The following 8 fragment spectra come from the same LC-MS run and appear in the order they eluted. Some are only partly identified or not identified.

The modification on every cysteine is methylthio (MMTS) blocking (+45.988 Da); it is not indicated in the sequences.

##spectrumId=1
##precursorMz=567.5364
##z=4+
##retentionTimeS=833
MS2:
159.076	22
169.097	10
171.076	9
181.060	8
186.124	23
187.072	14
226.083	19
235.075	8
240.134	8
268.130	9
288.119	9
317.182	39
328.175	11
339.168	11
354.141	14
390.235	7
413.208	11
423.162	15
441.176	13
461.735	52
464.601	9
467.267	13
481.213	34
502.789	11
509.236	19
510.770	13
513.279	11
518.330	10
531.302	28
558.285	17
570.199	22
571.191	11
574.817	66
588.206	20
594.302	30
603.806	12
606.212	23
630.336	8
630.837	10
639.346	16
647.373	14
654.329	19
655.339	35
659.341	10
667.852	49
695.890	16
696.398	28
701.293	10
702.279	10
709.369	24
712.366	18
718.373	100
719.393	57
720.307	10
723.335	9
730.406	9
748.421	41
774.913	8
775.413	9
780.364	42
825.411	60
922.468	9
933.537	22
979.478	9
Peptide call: no confident match

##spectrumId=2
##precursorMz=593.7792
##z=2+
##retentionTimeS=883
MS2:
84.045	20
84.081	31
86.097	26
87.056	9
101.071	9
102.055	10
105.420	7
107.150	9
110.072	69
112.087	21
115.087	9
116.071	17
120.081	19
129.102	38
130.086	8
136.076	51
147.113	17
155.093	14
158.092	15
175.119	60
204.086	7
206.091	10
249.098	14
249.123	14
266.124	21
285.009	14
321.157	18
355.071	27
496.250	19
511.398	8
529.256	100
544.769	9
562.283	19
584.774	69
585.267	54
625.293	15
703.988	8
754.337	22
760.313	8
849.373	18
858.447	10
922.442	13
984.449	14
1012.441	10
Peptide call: EFREESAYR
How sure: probable, 95%
Peak identities: 84.045 -> immonium E-H2O, 102.055 -> a1, 112.087 -> immonium R-NH3, 120.081 -> immonium F, 136.076 -> immonium Y, 158.092 -> y1-NH3, 175.119 -> y1, 249.123 -> a2, 321.157 -> y2-NH3, 496.250 -> y4, 529.256 -> y8^2, 584.774 -> p-H2O^2, 585.267 -> p-NH3^2, 625.293 -> y5, 754.337 -> y6, 849.373 -> b7, 1012.441 -> b8

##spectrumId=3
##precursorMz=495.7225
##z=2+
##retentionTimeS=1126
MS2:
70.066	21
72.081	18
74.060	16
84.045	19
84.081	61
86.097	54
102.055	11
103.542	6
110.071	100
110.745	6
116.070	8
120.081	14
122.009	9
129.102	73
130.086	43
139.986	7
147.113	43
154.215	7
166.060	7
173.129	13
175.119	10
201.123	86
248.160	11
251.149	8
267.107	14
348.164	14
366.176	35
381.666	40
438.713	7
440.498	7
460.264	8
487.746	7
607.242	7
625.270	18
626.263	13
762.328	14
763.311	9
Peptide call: DIHEVCTK
How sure: favoured, 70%
Peak identities: 72.081 -> immonium V, 74.060 -> immonium T, 84.045 -> immonium E-H2O, 84.081 -> immonium K-NH3, 86.097 -> immonium L/I, 102.055 -> immonium E, 110.071 -> immonium H, 129.102 -> y1-H2O, 130.086 -> y1-NH3, 147.113 -> y1, 201.123 -> a2, 248.160 -> y2, 251.149 -> internal IH, 267.107 -> internal HE, 348.164 -> b3-H2O, 366.176 -> b3, 381.666 -> y6^2, 625.270 -> y5, 762.328 -> y6

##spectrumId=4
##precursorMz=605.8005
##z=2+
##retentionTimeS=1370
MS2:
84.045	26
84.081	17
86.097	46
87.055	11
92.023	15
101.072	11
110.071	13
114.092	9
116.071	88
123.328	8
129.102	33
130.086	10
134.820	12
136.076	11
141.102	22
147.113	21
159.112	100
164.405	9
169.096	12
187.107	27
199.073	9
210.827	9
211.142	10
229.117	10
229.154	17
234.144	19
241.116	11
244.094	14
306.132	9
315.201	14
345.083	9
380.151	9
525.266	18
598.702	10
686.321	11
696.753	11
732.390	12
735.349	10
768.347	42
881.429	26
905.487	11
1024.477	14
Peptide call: no reliable match

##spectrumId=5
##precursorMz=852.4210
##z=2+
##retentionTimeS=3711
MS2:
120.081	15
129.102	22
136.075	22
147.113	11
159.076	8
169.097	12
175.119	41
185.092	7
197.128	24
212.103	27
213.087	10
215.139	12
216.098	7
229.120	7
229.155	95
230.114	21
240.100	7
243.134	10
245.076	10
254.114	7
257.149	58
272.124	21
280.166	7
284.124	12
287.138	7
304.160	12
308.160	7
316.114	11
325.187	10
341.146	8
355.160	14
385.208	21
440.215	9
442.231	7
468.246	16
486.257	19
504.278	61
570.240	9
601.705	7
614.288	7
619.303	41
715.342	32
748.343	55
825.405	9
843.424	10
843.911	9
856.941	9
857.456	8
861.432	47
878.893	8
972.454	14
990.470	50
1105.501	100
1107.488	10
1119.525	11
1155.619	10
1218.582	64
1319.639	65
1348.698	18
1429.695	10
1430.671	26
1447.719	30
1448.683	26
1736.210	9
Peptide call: unassigned

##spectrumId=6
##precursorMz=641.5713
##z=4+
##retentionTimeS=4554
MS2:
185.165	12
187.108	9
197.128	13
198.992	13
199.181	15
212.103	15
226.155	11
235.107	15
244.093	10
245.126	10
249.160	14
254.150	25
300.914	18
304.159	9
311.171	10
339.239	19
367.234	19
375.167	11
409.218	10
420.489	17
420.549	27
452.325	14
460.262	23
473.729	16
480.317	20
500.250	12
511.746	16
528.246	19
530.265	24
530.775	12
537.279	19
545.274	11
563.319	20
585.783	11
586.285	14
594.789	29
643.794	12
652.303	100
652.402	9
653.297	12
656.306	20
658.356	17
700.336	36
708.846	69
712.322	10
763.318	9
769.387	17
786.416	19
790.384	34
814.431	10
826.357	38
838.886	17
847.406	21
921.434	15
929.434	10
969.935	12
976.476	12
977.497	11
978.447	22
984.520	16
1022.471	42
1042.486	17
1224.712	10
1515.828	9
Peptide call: unidentified

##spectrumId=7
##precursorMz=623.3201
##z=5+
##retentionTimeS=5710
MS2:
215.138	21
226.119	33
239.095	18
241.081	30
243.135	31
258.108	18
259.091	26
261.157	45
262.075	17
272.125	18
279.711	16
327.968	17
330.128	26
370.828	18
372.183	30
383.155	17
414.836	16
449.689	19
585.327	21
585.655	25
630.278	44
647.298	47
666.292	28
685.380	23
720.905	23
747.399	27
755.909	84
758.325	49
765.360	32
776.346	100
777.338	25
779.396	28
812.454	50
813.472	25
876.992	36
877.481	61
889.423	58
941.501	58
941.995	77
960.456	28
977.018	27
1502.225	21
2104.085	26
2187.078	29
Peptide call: none found

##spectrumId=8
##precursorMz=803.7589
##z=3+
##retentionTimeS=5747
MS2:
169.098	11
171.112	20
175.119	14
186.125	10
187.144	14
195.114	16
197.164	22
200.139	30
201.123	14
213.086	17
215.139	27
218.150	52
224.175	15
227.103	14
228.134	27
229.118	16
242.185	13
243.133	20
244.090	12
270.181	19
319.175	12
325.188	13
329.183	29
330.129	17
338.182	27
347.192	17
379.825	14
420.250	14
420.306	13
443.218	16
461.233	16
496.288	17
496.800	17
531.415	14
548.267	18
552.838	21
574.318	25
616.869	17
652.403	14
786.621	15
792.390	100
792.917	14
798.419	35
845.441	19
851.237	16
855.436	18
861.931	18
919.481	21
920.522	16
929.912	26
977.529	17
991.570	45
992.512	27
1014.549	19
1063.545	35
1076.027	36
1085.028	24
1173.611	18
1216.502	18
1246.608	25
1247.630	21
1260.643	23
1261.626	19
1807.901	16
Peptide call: not identified

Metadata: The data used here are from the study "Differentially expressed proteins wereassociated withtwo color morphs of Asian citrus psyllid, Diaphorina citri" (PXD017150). The material is from Diaphorina citri. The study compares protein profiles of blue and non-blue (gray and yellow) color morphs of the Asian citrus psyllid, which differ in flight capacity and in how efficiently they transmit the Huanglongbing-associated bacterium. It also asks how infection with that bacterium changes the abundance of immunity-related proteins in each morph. The digestion used trypsin. The instrument used was Q Exactive.